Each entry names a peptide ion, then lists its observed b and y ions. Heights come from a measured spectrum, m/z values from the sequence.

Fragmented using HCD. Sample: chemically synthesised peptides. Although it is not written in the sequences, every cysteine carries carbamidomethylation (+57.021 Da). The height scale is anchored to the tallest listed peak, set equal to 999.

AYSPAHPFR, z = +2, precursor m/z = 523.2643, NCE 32
175.1190 140 y1
235.1077 526 b2
278.6532 334 y4++
314.1717 90 y5++
322.1397 171 b3
322.1874 18 y2
362.6981 921 y6++
406.2141 836 y7++
419.2401 766 y3
487.7458 85 y8++
490.2296 11 b5
556.2991 354 y4
627.3362 216 y5
724.3889 999 y6
811.4210 714 y7
974.4843 32 y8

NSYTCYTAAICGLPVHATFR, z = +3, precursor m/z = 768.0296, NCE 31
175.1190 110 y1
202.0822 340 b2
316.1692 82 y5++
322.1874 57 y2
365.1456 287 b3
414.2298 233 y7++
423.2350 87 y3
466.1932 76 b4
494.2722 140 y4
499.2825 62 y9++
579.2979 159 y10++
631.3311 195 y5
635.8399 130 y11++
671.3585 168 y12++
706.8770 176 y13++
730.3995 51 y6
757.4008 281 y14++
827.4523 999 y7
838.9325 175 y15++
918.9478 210 y16++
940.5363 60 y8
969.4717 228 y17++
997.5578 274 y9
1051.0033 61 y18++
1157.5884 400 y10
1270.6725 175 y11
1341.7096 115 y12
1412.7467 57 y13
1513.7944 40 y14

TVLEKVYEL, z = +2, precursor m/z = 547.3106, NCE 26
132.1019 160 y1
201.1234 536 b2
314.2074 38 b3
447.2526 50 y7++
651.3712 83 y5
670.4134 58 b6
780.4138 228 y6
833.4767 63 b7
893.4979 999 y7
962.5193 153 b8

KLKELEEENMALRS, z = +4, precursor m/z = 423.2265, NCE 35
106.0499 72 y1
188.1212 16 y3++
223.6397 19 y4++
242.1863 46 b2
262.1510 144 y2
289.1600 9 y5++
306.7076 6 b5++
370.2813 21 b3
371.2289 36 b6++
375.2350 999 y3
435.7502 44 b7++
446.2722 926 y4
499.3239 22 b4
500.2715 130 b8++
557.2930 161 b9++
577.3126 71 y5
612.4079 29 b5
622.8132 7 b10++
741.4505 46 b6
870.4931 42 b7
999.5357 32 b8
1113.5786 18 b9

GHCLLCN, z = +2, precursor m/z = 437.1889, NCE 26
133.0608 999 y1
195.0876 250 b2
293.0914 774 y2
355.1183 493 b3
468.2024 515 b4
581.2864 957 b5
741.3171 593 b6

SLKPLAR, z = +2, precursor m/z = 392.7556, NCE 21
175.1190 26 y1
201.1234 80 b2
292.6976 383 y5++
329.2183 28 b3
349.2396 29 y6++
359.2401 7 y3
426.2711 7 b4
456.2929 999 y4
584.3879 243 y5
610.3923 26 b6

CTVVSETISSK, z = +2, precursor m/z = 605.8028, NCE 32
147.1128 222 y1
234.1448 93 y2
262.0856 520 b2
321.1768 404 y3
361.1540 360 b3
434.2609 112 y4
460.2224 54 b4
535.3086 193 y5
664.3512 179 y6
751.3832 880 y7
850.4517 999 y8
949.5201 662 y9
1050.5677 129 y10

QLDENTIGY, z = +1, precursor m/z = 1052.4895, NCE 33
182.0812 152 y1
239.1026 263 y2
242.1499 999 b2
352.1867 160 y3
357.1768 954 b3
486.2195 602 b4
600.2624 355 b5
701.3101 424 b6
814.3941 144 b7
871.4156 120 b8

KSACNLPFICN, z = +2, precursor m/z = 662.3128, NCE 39
133.0608 278 y1
216.1343 18 b2
281.1261 14 b5++
287.1714 22 b3
293.0914 999 y2
337.6682 51 b6++
386.1945 40 b7++
406.1755 58 y3
447.2020 55 b4
553.2439 8 y4
561.2449 155 b5
650.2966 61 y5
674.3290 460 b6
771.3818 45 b7
918.4502 348 b8
1031.5343 72 b9

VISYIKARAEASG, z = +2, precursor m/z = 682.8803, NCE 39
163.0713 96 y2
213.1598 453 b2
300.1918 233 b3
395.2143 66 y8++
451.7563 53 y9++
463.2551 39 b4
533.2880 23 y10++
576.8040 152 y11++
590.2892 113 y6
633.3461 81 y12++
661.3264 407 y7
789.4213 776 y8
902.5054 579 y9
1065.5687 250 y10
1152.6007 999 y11
1265.6848 46 y12

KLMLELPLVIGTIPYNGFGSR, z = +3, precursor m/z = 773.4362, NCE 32
175.1190 17 y1
242.1863 7 b2
319.1725 9 y3
364.7224 4 b6++
373.2268 6 b3
413.2488 46 b7++
449.2143 131 y8++
466.2408 8 y4
469.7908 15 b8++
486.3109 12 b4
505.7563 7 y9++
519.3250 62 b9++
523.2623 46 y5
575.8671 16 b10++
604.3778 15 b11++
615.3535 31 b5
637.3052 59 y6
654.9016 14 b12++
728.4375 132 b6
800.3686 51 y7
825.4903 11 b7
841.5017 4 b15++
897.4213 999 y8
938.5743 196 b8
1000.5681 2 b18++
1010.5054 27 y9
1037.6427 322 b9
1111.5531 27 y10
1168.5746 66 y11
1207.7483 17 b11
1281.6586 16 y12
1308.7959 27 b12
1421.8800 8 b13

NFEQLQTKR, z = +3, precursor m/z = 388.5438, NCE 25
175.1190 271 y1
202.6344 63 y3++
262.1186 135 b2
266.6637 128 y4++
303.2139 100 y2
323.2057 491 y5++
387.2350 928 y6++
391.1612 33 b3
404.2616 444 y3
451.7563 999 y7++
525.2905 647 y8++
532.3202 432 y4
645.4042 430 y5
773.4628 108 y6
902.5054 18 y7